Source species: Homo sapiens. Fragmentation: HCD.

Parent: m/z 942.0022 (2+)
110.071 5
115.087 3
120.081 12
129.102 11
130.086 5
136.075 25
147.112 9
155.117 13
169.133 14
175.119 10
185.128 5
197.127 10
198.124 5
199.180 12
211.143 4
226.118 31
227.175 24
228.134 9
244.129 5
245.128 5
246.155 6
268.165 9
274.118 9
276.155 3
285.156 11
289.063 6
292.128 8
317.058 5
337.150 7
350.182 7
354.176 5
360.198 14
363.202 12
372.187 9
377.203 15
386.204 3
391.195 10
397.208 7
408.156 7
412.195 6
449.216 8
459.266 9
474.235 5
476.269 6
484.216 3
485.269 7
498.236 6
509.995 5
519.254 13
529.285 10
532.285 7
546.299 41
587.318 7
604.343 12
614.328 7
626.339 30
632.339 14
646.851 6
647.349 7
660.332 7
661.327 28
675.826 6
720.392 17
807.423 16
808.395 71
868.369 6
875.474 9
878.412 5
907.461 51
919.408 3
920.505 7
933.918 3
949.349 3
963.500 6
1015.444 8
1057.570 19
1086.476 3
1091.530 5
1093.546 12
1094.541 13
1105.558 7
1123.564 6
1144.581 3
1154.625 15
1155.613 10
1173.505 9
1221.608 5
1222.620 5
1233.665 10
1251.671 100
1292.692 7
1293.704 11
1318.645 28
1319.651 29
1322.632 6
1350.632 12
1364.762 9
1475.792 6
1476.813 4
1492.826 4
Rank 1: FSGVQLPPHLSPFVTEK (secure)
Modified residues: none; Mass error: -4.8 ppm; Cleavages seen: 13 of 16; Source protein: Pescadillo homolog (PES1, O00541); Organism: Homo sapiens; Residues the ladder does not order: F1-G3, P12-F13
Peak assignments:
110.071 imm. H
120.081 imm. F
129.102 y1-H2O
130.086 y1-NH3
147.112 y1
226.118 internal SGV-H2O
244.129 internal SGV
274.118 b3-H2O
276.155 y2
285.156 internal GVQ
292.128 b3
363.202 a4
372.187 internal SGVQ
377.203 y3
391.195 b4
476.269 y4
519.254 b5
529.285 y9++
532.285 internal PPHLS
604.343 a6
614.328 b6-H2O
626.339 y11++
632.339 b6
720.392 y6
807.423 y7
920.505 y8
963.500 b9
1057.570 y9
1154.625 y10
1233.665 y11-H2O
1251.671 y11
1364.762 y12
1475.792 y13-NH3
1492.826 y13